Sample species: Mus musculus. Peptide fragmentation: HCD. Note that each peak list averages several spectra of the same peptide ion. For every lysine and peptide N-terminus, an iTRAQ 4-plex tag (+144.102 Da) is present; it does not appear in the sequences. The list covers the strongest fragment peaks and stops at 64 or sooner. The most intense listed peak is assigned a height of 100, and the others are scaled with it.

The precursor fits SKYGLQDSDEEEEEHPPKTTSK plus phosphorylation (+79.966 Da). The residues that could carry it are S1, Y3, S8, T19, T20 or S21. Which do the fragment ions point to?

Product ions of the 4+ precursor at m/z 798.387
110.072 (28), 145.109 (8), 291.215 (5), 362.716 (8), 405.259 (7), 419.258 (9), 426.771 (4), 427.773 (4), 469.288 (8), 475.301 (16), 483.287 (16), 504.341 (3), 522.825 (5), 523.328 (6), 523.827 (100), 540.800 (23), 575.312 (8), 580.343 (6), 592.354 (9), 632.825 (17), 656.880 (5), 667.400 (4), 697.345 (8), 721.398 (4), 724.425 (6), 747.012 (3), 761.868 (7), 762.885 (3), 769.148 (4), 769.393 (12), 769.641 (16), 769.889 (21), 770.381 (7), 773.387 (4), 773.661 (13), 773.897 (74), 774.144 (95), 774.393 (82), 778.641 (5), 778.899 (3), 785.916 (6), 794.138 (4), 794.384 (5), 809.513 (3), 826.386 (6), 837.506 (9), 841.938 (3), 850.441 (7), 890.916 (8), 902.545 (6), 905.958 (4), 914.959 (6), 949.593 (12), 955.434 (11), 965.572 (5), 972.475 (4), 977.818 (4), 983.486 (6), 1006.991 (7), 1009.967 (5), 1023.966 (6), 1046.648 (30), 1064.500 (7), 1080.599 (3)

S8 fits b6 2+ at 483.287, b7 2+ at 540.800 and b5 at 837.506; the alternative, Y3, fails to. For b6 2+ at 483.287, b7 2+ at 540.800 and b5 at 837.506, S8 gives a match and placement on S1 gives none. The ion evidence from y6 2+ at 475.301, y7 2+ at 523.827 and y7 at 1046.648 matches a modified S8 and not a modification on T19. So it is S8: SKYGLQDS(+79.97)DEEEEEHPPKTTSK.

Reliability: secure
Matched peaks: 291.215 [y1], 580.343 [y4], 426.771 [y5 2+], 949.593 [y6], 475.301 [y6 2+], 1046.648 [y7], 523.827 [y7 2+], 592.354 [y8 2+], 656.880 [y9 2+], 721.398 [y10 2+], 785.916 [y11 2+], 850.441 [y12 2+], 914.959 [y13 2+], 972.475 [y14 2+], 504.341 [b2], 667.400 [b3], 724.425 [b4], 362.716 [b4 2+], 837.506 [b5], 419.258 [b5 2+], 965.572 [b6], 483.287 [b6 2+], 1080.599 [b7], 540.800 [b7 2+], 905.958 [y13-H2O 2+], 1006.991 [y15-H3PO4 2+], 1064.500 [y16-H3PO4 2+], 575.312 [b8-H3PO4 2+], 632.825 [b9-H3PO4 2+], 697.345 [b10-H3PO4 2+], 761.868 [b11-H3PO4 2+], 826.386 [b12-H3PO4 2+], 890.916 [b13-H3PO4 2+], 955.434 [b14-H3PO4 2+], 1023.966 [b15-H3PO4 2+], 809.513 [a5], 773.897 [p-H3PO4 4+], 794.138 [p-NH3 4+], 110.072 [Imm-H], 145.109 [intact tag], 774.144 [p-H3PO4 4+ isotope], 774.393 [p-H3PO4 4+ 2nd isotope], 794.384 [p-NH3 4+ isotope]